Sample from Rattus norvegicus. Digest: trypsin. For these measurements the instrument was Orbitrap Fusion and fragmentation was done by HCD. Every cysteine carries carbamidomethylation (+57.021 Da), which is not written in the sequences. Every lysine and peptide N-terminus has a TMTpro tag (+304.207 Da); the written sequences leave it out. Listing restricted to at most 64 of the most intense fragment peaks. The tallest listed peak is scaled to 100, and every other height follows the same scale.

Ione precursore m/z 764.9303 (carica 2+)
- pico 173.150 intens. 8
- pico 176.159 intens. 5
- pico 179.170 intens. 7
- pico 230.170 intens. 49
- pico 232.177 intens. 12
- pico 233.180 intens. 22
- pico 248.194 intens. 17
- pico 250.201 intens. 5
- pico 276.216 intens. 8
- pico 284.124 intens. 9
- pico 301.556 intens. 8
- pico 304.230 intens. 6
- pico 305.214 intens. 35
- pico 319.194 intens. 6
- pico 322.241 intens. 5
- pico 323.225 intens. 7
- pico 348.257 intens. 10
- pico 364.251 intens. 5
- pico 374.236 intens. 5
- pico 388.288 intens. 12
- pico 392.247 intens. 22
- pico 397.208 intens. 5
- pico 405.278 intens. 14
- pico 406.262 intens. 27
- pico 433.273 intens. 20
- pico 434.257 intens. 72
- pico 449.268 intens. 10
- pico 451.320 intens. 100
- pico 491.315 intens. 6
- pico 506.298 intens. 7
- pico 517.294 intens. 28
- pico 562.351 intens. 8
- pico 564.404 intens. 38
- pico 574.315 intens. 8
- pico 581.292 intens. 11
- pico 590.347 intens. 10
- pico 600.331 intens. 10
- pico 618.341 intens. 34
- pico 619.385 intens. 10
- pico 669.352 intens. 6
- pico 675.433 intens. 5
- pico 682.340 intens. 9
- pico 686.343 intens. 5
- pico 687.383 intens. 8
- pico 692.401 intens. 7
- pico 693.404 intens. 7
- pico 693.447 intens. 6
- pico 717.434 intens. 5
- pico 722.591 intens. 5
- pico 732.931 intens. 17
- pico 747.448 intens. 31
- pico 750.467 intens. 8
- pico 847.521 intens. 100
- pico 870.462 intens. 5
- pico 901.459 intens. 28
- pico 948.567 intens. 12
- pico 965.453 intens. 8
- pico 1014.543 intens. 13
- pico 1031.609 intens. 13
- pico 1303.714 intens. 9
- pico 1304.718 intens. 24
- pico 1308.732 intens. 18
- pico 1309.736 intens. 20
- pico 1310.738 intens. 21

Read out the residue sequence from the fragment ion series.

Precursor record: m/z 764.9303 | charge 2+ | neutral mass 1527.846 Da.

y series, reading in from the C-terminus, initial value water plus a proton (19.018):
y1 451.320: +432.302 = K(+304.21)
y2 564.404: +113.084 = L/I
y3 693.447: +129.043 = E
y4 750.467: +57.020 = G
y5 847.521: +97.054 = P
y6 948.567: +101.046 = T
Taking the last y ion from MH+ leaves 580.29 = a gap that could be E + M(+15.99), after taking off the terminal +304.21

b ions, from the N-terminus, starting at a proton (1.007):
b1 434.257: +433.250 = E with the terminal +304.21
b2 581.292: +147.035 = M(+15.99)
b3 682.340: +101.048 = T
b(n) 965.453: +283.113 = a gap that could be P + W
Gap from the last b ion to MH+ - H2O: 545.39 = a gap that could be K(+304.21) + L/I

The peptide in the match is EM(+15.99)TPGEIK, at 1527.846 Da by calculation. Note that the steps do not separate L from I.

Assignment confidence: very strong
Fragment annotation: y1 +K at 451.320, y2 +I at 564.404, y3 +E at 693.447, y4 +G at 750.467, y5 +P at 847.521, y6 +T at 948.567, b1 +E at 434.257, b2 +M(+15.99) at 581.292, b3 +T at 682.340, b6 +PGE at 965.453, y3-H2O at 675.433, y7-CH4SO at 1031.609, b2-CH4SO at 517.294, b3-CH4SO at 618.341, b6-CH4SO at 901.459, b7-CH4SO at 1014.543, a1 at 406.262, parent-CH4SO 2+ at 732.931, int PGE at 284.124, int PGEI at 397.208, whole tag at 305.214